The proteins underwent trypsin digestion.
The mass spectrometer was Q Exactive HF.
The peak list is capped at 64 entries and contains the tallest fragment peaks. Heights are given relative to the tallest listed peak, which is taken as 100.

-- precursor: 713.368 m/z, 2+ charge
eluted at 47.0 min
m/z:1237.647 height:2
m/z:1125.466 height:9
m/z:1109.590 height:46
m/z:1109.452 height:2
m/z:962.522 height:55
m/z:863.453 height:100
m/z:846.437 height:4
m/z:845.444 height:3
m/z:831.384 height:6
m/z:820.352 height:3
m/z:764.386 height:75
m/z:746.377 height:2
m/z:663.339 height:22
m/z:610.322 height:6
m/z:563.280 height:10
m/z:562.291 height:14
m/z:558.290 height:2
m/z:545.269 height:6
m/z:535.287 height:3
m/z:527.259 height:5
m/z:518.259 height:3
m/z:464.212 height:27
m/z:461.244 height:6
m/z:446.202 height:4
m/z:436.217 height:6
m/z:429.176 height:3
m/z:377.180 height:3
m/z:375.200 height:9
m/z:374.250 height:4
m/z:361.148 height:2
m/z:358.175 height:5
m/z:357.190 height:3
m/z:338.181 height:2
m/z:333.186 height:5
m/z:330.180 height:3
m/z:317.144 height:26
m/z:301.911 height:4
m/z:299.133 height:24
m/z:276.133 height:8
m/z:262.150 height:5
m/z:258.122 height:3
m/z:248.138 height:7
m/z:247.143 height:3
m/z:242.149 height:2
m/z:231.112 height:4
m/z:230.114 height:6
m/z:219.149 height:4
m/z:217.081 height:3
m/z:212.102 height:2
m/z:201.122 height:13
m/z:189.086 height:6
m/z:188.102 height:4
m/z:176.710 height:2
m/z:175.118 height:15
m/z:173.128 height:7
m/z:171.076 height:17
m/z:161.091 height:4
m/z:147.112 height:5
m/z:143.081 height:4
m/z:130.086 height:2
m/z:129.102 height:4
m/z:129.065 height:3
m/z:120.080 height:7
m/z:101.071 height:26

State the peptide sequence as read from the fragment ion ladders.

With m/z 713.368 and charge 2+, the precursor has a neutral mass of 1424.721 Da.

From the C-terminus, the y series, with water plus one proton (19.018) as its origin:
y1 175.118: +156.100 = R
y2 262.150: +87.032 = S
y3 333.186: +71.036 = A
y4 461.244: +128.058 = Q
y5 562.291: +101.047 = T
y6 663.339: +101.048 = T
y7 764.386: +101.047 = T
y8 863.453: +99.067 = V
y9 962.522: +99.069 = V
y10 1109.590: +147.068 = F
y11 1237.647: +128.057 = Q
Whole peptide (MH+) minus the last y ion: 188.08 = a gap that could be G + M, or S + T

Reading from the N-terminal end, the b series starts at a proton (1.007):
b2 189.086: +188.079 = a gap that could be G + M, or S + T
b3 317.144: +128.058 = Q
b4 464.212: +147.068 = F
b5 563.280: +99.068 = V

Putting the steps together: <188.079>QFVVTTTQASR. This is not a full sequence.

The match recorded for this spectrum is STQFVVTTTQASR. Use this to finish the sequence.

The gap of 188.079 is ST, calculated 188.080.
The peptide's calculated mass is 1424.726 Da.

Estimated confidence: 99%
What each peak is:
101.071 Q immonium
120.080 F immonium
161.091 a2
171.076 b2-H2O
173.128 internal VT-CO
175.118 y1
189.086 b2
201.122 internal VT
212.102 internal TQ-H2O
219.149 internal FV-CO
230.114 internal TQ
247.143 internal FV
248.138 internal QF-CO
262.150 y2
276.133 internal QF
299.133 b3-H2O
317.144 b3
333.186 y3
375.200 internal QFV
377.180 internal TQF
436.217 a4
446.202 b4-H2O
461.244 y4
464.212 b4
535.287 a5
545.269 b5-H2O
562.291 y5
563.280 b5
610.322 y11-H2O 2+
663.339 y6
764.386 y7
845.444 y8-H2O
846.437 b8-H2O
863.453 y8
962.522 y9
1109.590 y10
1237.647 y11